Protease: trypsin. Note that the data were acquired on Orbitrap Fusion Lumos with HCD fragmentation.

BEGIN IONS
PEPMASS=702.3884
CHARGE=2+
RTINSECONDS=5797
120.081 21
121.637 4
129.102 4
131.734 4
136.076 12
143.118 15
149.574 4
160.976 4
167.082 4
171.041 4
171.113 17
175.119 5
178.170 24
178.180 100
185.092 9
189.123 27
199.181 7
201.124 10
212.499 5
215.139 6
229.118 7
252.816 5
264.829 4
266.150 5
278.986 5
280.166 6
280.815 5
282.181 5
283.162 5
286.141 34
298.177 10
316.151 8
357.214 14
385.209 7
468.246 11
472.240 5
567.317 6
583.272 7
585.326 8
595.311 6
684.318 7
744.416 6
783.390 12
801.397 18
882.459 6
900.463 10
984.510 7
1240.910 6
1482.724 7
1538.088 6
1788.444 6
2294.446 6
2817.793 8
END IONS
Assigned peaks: 286.14 b3, 189.12 y2, 801.40 b8, 171.11 b2, 143.12 a2, 357.21 a4, 783.39 b8-H2O, 900.46 b9, 585.33 b6, 316.15 int. SEV, 385.21 b4, 882.46 b9-H2O, 567.32 b6-H2O, 472.24 b5
Best match: VADVSISEVTTLLG - secure, 99%
PTMs: none; Chemical formula: C61H106N14O23; Intensity explained: 34%; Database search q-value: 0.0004; From protein: Microtubule-associated protein 2 (Map2, P20357); Location: 378-391; Species: Mus musculus; Order not fixed by the main ion series: V1-A2, S7-E8, T10-L12, L13-G14